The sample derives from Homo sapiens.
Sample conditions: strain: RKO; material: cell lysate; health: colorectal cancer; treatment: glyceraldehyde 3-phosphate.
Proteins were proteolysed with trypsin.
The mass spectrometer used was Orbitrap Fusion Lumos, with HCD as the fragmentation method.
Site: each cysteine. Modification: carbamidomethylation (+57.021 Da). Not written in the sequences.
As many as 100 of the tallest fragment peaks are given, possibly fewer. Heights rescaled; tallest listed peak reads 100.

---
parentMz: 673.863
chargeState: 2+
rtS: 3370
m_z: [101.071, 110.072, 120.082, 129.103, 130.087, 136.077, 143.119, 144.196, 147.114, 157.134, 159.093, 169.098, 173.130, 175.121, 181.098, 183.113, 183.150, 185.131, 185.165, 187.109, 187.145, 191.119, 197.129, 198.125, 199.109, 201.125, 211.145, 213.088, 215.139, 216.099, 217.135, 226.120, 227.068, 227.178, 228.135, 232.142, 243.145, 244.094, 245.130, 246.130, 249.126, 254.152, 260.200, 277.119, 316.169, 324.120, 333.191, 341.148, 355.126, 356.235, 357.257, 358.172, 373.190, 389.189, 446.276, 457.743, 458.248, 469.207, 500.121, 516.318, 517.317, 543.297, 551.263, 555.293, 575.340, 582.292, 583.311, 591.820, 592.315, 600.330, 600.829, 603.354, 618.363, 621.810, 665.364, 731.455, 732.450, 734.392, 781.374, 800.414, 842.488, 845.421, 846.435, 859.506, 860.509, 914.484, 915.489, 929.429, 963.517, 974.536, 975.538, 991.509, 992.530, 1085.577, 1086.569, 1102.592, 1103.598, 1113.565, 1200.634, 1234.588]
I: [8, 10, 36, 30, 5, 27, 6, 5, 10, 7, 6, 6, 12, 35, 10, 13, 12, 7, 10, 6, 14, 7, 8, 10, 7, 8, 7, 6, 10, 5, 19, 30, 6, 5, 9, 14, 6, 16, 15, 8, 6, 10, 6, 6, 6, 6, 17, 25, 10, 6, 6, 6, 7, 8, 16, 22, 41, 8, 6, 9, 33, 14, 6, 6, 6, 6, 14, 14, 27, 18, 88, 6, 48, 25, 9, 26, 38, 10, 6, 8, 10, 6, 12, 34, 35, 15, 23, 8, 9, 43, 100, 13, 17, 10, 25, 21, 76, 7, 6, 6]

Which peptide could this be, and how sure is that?
#1 FPQDQLTALTGR, probability 0.99

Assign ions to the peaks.
101.071: immonium Q | 120.082: immonium F | 175.121: y1 | 217.135: a2 | 232.142: y2 | 245.130: b2 | 316.169: y3-NH3 | 333.191: y3 | 341.148: internal-PQD | 373.190: b3 | 446.276: y4 | 469.207: internal-PQDQ | 517.317: y5 | 582.292: internal-PQDQL | 591.820: y11-NH3^2 | 600.330: y11^2 | 618.363: y6 | 731.455: y7 | 842.488: y8-NH3 | 859.506: y8 | 860.509: y8 M+1 | 974.536: y9 | 1085.577: y10-NH3 | 1102.592: y10

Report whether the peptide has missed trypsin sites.
Missed cleavages: none.

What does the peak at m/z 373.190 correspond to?
The ion at m/z 373.190 is b3, corresponding to the first 3 residues (FPQ), charge 1+.

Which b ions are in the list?
b2 and b3.

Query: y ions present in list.
y1, y2, y3, y4, y5, y6, y7, y8, y9, y10 and y11.